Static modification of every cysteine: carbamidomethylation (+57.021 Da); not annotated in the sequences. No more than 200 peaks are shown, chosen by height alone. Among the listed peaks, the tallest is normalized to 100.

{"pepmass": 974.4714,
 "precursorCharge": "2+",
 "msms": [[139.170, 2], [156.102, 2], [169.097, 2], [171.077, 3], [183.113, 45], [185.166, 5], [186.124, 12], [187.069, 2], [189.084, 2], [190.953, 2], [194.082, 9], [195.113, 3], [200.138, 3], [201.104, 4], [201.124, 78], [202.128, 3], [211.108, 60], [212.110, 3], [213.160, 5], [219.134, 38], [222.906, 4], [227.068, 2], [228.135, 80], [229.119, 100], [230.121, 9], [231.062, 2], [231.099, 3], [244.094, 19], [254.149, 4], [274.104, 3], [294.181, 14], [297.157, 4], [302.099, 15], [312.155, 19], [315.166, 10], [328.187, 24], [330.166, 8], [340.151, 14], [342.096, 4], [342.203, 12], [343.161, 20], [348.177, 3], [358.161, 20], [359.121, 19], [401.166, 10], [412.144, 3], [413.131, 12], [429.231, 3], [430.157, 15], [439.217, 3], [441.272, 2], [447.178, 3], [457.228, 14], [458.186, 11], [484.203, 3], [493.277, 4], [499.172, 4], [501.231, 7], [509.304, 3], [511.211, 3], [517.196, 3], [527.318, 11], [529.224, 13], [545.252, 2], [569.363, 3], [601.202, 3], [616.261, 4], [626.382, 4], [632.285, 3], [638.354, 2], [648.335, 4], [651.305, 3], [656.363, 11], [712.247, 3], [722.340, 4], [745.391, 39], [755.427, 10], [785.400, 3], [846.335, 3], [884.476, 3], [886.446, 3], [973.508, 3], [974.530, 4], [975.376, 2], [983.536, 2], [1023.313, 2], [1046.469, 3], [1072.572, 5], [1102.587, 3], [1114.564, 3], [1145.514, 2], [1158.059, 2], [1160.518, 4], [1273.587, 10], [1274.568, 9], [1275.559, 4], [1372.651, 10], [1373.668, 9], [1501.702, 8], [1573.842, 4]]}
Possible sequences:
#1 VQDDASTEEGKIVEVEVT	99%
Mods: none; Precursor error: -1.9 ppm; Intensity explained: 51%; Bond coverage: 12 of 17; Taxon: Sordaria macrospora; Neutral mass: 1946.928 Da; Peptide ends: one end was not made by the enzyme; Stretches of unproven order: V1-Q2, T7-E8, E9-K11, V17-T18
Marked peaks:
m/z 219.134: y2
m/z 348.177: y3
m/z 1102.587: y10
m/z 228.135: b2
m/z 343.161: b3
m/z 458.186: b4
m/z 529.224: b5
m/z 616.261: b6
m/z 846.335: b8
m/z 1160.518: b11
m/z 1273.587: b12
m/z 1372.651: b13
m/z 1501.702: b14
m/z 201.124: y2-H2O
m/z 330.166: y3-H2O
m/z 429.231: y4-H2O
m/z 211.108: b2-NH3
m/z 511.211: b5-H2O
m/z 200.138: a2
m/z 315.166: a3
m/z 501.231: a5
m/z 274.104: DAS internal
m/z 302.099: DDA internal
m/z 328.187: VEV internal
m/z 340.151: EVE-H2O internal
m/z 342.203: IVE internal
m/z 358.161: EVE internal
m/z 359.121: QDD internal
m/z 430.157: QDDA internal
m/z 441.272: IVEV internal
m/z 457.228: VEVE internal
m/z 202.128: y2-H2O isotope
m/z 212.110: b2-NH3 isotope

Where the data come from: Organism: Sordaria macrospora. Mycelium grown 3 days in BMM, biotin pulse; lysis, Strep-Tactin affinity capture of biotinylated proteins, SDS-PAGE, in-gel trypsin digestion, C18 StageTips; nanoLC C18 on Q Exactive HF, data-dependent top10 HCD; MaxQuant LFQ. Experimental condition: material: mycelium, biotin affinity-enriched proteins; medium: Biomalt maize medium. Protease for the digest: trypsin. Data were collected on Q Exactive HF. Where isotope peaks gave a fragment's charge, it was converted to its singly charged m/z.